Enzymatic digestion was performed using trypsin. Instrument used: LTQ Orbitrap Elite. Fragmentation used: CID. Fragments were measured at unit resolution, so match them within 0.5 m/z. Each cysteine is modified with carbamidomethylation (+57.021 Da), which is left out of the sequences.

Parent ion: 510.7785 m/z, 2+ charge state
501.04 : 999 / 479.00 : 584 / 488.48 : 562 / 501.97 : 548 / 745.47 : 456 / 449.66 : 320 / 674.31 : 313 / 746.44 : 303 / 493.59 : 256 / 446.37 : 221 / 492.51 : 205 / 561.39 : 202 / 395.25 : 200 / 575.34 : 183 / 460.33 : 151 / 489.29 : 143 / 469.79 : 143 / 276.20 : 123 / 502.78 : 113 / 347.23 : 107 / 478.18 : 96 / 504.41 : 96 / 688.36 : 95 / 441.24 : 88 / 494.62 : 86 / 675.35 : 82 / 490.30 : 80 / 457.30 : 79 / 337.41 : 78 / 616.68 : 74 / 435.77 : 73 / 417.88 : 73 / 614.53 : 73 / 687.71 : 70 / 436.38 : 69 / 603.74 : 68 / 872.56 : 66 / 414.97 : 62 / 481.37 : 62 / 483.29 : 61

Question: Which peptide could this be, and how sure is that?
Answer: M(+15.99)KAIDGTIR
ID confidence: firm, 99%
Other candidates: nothing close

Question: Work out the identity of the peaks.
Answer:
  276.20 b2
  347.23 b3
  446.37 y4
  460.33 b4
  561.39 y5
  575.34 b5
  674.31 y6
  675.35 y6 M+1
  745.47 y7